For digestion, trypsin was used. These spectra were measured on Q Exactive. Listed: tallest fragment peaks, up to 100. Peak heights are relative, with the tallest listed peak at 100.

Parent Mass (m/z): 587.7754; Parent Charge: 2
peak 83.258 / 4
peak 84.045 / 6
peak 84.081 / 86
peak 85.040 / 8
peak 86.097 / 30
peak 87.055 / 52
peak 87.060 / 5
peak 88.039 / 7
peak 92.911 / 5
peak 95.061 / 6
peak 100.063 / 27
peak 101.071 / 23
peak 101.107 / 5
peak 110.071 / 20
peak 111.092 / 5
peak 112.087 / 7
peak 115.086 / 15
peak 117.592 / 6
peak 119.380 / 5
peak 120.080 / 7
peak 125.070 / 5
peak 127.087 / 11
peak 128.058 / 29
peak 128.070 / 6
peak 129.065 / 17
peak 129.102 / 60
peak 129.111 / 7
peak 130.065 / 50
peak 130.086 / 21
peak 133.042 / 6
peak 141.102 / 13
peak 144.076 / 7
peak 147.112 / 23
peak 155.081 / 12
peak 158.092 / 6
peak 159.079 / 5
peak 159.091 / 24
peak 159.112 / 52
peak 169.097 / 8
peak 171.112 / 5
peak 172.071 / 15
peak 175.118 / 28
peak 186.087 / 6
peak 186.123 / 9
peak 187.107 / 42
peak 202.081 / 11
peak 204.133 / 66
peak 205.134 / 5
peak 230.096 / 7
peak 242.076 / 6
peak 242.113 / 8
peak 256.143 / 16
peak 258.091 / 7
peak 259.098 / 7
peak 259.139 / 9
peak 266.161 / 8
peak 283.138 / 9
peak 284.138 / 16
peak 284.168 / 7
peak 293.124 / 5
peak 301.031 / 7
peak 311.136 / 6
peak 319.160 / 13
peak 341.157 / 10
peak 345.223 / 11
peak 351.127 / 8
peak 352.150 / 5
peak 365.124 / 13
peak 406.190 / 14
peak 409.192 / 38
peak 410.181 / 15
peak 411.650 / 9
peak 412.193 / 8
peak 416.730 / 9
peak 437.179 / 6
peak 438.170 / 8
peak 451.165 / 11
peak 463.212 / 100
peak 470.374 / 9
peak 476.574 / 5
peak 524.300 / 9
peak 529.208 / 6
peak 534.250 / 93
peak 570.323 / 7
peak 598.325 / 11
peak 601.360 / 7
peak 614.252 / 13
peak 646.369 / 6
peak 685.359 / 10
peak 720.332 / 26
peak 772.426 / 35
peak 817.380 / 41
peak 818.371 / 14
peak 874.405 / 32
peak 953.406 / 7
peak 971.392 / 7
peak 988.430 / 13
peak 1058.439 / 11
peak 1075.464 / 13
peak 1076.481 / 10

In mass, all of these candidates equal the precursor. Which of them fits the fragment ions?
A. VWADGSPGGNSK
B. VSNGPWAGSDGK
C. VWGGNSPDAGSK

Pick B, VSNGPWAGSDGK. The counts of b and y ions that match are 3 for A, 13 for B and 2 for C.

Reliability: 99%
Peak labels:
84.08,imm(K-NH3)
87.06,imm(N)
88.04,imm(D)
101.11,imm(K)
129.10,y1-H2O
130.09,y1-NH3
147.11,y1
159.09,imm(W)
159.11,a2
169.10,b2-H2O
186.12,y2-H2O
187.11,b2
204.13,y2
283.14,b3-H2O
319.16,y3
341.16,int(GPW)
352.15,y7-NH3++
406.19,y4
409.19,y8++
412.19,int(GPWA)
463.21,y5
534.25,y6
614.25,int(PWAGSD)
720.33,y7
817.38,y8
874.41,y9
953.41,b10-H2O
988.43,y10
1058.44,y11-NH3
1075.46,y11